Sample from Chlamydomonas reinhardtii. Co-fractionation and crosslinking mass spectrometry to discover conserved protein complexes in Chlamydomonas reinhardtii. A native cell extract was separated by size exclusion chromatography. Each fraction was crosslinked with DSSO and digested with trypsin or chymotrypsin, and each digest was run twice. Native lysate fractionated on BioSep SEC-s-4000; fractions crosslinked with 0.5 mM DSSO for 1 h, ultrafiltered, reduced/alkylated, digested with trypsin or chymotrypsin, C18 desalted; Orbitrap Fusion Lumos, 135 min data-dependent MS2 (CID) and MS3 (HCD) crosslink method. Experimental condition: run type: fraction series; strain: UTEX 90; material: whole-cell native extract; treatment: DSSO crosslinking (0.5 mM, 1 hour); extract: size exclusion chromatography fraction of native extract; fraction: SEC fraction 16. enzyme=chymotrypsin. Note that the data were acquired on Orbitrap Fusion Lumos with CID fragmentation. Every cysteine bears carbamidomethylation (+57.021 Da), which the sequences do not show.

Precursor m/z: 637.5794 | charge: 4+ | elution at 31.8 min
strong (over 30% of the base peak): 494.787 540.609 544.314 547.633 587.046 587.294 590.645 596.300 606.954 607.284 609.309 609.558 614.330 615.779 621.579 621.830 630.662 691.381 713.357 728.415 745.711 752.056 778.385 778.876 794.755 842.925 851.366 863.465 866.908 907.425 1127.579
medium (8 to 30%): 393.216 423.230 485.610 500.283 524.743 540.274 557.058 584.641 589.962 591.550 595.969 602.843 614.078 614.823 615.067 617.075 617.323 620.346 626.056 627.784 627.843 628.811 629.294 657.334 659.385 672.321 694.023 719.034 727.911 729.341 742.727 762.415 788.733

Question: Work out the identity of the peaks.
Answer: 393.216 -> y3 | 620.346 -> y5 | 691.381 -> y6 | 762.415 -> y7 | 863.465 -> y8 | 602.843 -> y11^2 | 659.385 -> y12^2 | 727.911 -> y13^2 | 485.610 -> y13^3 | 547.633 -> y15^3 | 590.645 -> y16^3 | 657.334 -> y18^3 | 745.711 -> y20^3 | 591.550 -> y21^4 | 609.309 -> y22^4 | 778.385 -> b7 | 907.425 -> b8 | 615.779 -> b11^2 | 672.321 -> b12^2 | 729.341 -> b13^2 | 778.876 -> b14^2 | 842.925 -> b15^2 | 595.969 -> b16^3 | 719.034 -> b20^3 | 1127.579 -> b21^2 | 752.056 -> b21^3 | 794.755 -> b22^3 | 423.230 -> y8-18^2 | 621.579 -> precursor-64^4 | 596.300 -> b16^3 13C | 609.558 -> y22^4 13C | 621.830 -> precursor-64^4 13C

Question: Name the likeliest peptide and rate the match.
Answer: IAQHQAEEGEHINVKTAANLVKM[Oxidation] [0.99]